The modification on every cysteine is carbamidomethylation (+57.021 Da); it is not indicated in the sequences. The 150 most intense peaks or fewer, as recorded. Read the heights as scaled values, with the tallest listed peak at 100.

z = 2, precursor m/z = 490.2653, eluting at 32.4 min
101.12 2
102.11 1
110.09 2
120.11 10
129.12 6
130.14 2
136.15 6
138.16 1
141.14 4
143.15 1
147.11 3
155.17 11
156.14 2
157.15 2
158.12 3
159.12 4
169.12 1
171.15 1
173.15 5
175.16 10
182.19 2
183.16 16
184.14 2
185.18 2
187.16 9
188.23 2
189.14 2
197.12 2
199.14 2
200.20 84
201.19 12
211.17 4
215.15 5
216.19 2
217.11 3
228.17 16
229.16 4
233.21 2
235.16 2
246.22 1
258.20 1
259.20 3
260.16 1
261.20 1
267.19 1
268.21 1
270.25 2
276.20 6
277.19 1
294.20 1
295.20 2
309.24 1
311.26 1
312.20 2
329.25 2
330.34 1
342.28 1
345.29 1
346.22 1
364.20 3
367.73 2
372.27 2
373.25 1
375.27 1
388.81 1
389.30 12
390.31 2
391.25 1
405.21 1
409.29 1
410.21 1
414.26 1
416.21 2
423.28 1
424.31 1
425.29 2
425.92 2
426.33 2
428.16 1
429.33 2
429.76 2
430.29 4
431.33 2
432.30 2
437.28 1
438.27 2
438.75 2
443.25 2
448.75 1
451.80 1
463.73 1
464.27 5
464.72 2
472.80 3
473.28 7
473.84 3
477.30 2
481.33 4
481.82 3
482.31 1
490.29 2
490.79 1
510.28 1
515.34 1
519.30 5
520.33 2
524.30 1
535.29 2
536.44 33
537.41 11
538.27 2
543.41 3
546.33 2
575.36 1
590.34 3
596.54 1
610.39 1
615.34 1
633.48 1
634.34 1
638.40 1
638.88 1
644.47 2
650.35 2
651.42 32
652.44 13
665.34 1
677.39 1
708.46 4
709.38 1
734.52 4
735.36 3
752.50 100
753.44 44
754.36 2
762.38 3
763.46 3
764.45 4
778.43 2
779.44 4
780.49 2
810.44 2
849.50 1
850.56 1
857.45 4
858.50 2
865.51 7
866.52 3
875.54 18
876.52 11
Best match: NLTDFLTR (confident, 99%)
Molecular formula: C43H70N12O14 | Calculated monoisotopic mass: 978.5134 Da | Precursor error: +2.7 ppm | Intensity explained: 56% | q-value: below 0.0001 | Protein: Glutamine amidotransferase class-I (Nmar_0068, A9A559) | Residues: 14-21 | Taxon: Nitrosopumilus maritimus | Residues the ladder does not order: none
Explained peaks:
| m/z | ion |
|---|---|
| 752.50 | y6 |
| 200.20 | a2 |
| 753.44 | y6 iso1 |
| 536.44 | y4 |
| 651.42 | y5 |
| 228.17 | b2 |
| 652.44 | y5 iso1 |
| 389.30 | y3 |
| 537.41 | y4 iso1 |
| 175.16 | y1 |
| 120.11 | imm F |
| 865.51 | y7 |
| 276.20 | y2 |
| 519.30 | y4-17 |
| 211.17 | b2-17 |
| 734.52 | y6-18 |
| 259.20 | y2-17 |
| 866.52 | y7 iso1 |
| 158.12 | y1-17 |
| 329.25 | b3 |
| 372.27 | y3-17 |
| 312.20 | b3-17 |
| 390.31 | y3 iso1 |
| 520.33 | y4-17 iso1 |

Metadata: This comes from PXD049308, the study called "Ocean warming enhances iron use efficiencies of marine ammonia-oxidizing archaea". Biological source: Nitrosopumilus maritimus SCM1. Sample details: strain: SCM1; material: whole cells; medium: trace metal clean medium with 1 mM ammonia. The sample was digested using trypsin. Mass spectrometer used: Orbitrap Fusion. Fragment m/z values are accurate only to about 0.5.